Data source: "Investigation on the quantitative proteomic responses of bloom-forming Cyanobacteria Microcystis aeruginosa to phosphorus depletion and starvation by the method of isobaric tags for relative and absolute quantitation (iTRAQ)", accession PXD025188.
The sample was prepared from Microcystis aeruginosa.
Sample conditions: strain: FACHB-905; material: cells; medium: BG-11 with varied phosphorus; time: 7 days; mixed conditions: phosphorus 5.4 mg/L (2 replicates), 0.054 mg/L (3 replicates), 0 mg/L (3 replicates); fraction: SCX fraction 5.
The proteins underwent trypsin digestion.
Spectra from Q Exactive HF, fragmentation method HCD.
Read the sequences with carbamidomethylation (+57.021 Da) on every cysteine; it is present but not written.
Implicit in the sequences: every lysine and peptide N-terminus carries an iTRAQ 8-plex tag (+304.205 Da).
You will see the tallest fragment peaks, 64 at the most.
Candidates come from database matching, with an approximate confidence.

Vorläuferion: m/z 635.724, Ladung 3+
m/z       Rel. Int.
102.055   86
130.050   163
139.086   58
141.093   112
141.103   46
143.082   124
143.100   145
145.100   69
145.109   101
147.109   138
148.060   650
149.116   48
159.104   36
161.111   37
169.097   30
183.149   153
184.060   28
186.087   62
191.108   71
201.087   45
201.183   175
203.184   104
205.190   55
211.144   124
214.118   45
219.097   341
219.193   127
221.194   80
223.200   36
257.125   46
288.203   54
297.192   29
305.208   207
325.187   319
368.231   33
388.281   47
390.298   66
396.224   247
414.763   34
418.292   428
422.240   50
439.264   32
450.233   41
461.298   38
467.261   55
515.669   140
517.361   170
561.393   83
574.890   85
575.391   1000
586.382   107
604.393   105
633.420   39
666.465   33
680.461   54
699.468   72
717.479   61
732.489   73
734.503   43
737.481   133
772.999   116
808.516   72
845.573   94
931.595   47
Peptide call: IVSIKPLNAAAAQ[Deamidated] (confidence 0.99)
Formula: C72[13C]14H149N21[15N]2O24; Calculated monoisotopic mass: 1904.1556 Da; Share of listed intensity explained: 67%; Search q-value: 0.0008; Source protein: Phycobilisome small rod linker polypeptide (cpcD, B0JT34)
Fragment ions: y1-H2O 130.050; int. AA 143.082; y1 148.060; int. PL-CO 183.149; int. NA 186.087; y2-H2O 201.087; int. PL 211.144; int. AAA 214.118; y2 219.097; int. NAA 257.125; whole tag 305.208; int. PLN 325.187; a1 390.298; int. PLNA 396.224; b1 418.292; int. PLNAA 467.261; b2 517.361; b5++ 575.391; b3-H2O 586.382; b3 604.393; int. SIK 633.420; b7++ 680.461; b4-H2O 699.468; b4 717.479; int. VSIK 732.489; b8++ 737.481; b9++ 772.999; b10++ 808.516